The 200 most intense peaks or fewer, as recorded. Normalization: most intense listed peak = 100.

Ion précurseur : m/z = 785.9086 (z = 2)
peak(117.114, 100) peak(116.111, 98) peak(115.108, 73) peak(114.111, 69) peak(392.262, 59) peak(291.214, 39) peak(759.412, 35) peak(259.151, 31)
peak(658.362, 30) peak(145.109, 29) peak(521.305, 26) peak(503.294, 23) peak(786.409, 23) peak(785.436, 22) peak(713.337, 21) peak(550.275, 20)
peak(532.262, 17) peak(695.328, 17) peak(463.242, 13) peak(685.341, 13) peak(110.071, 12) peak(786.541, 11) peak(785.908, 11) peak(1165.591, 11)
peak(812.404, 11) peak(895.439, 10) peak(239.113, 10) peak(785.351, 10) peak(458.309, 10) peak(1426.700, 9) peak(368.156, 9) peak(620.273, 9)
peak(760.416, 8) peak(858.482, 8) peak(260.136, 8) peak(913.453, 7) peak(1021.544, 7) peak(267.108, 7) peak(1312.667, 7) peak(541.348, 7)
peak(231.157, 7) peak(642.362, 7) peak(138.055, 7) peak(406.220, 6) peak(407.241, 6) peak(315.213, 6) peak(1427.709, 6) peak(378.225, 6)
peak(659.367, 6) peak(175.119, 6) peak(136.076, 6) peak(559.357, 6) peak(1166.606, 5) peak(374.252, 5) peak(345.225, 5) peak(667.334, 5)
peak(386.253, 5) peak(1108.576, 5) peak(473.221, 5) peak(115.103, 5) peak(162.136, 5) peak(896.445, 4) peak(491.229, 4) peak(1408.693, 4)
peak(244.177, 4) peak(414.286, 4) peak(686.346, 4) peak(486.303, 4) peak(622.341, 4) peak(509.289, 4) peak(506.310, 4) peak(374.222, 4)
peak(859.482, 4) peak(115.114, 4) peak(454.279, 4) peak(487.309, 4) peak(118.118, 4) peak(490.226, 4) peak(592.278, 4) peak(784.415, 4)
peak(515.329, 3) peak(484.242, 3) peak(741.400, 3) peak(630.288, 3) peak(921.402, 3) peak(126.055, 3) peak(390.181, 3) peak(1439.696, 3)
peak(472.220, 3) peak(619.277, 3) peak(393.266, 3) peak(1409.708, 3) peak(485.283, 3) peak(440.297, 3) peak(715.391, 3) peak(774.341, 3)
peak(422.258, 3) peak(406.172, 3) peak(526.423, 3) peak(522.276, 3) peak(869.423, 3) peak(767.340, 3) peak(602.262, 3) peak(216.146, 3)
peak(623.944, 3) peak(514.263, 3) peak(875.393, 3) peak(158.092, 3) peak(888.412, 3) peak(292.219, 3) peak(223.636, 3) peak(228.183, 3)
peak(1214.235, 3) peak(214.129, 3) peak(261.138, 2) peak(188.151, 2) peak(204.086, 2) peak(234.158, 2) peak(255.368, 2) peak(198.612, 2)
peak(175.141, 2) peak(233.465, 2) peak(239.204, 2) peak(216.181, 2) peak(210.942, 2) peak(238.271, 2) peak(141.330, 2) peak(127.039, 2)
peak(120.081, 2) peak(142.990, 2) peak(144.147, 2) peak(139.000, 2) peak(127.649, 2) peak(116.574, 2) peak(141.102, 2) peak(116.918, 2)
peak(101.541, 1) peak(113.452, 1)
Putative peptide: [iTRAQ4plex]-NFGSYVTHETK[iTRAQ4plex], firm, 99%
Formula: C65[13C]6H107N17[15N]2O21; Calculated mass: 1569.8031 Da; Precursor mass error: -0.3 ppm; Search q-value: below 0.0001; Precursor neutral mass: 1569.803 Da
Fragment assignments:
291.214	y1
392.262	y2
521.305	y3
658.362	y4
759.412	y5
858.482	y6
1021.544	y7
1108.576	y8
1165.591	y9
1312.667	y10
259.151	b1
406.220	b2
463.242	b3
550.275	b4
713.337	b5
812.404	b6
913.453	b7
374.252	y2-H2O
503.294	y3-H2O
741.400	y5-H2O
532.262	b4-H2O
695.328	b5-H2O
895.439	b7-H2O
231.157	a1
378.225	a2
522.276	a4
685.341	a5
784.415	a6
785.908	parent^2
239.113	internal-TH
267.108	internal-HE
368.156	internal-THE
110.071	Imm-H
120.081	Imm-F
136.076	Imm-Y
145.109	intact tag
114.111	reporter ion
115.103	reporter ion
115.108	reporter ion
115.114	reporter ion
116.111	reporter ion
117.114	reporter ion
118.118	reporter ion 13C
292.219	y1 13C
393.266	y2 13C
659.367	y4 13C
686.346	a5 13C
760.416	y5 13C
859.482	y6 13C
896.445	b7-H2O 13C

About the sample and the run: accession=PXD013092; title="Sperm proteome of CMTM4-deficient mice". Species sampled: Mus musculus. Sample details: material: sperm; itraq mix: Cmtm4 knockout and wild type. The proteins were cleaved with trypsin. MS/MS acquired on Q Exactive.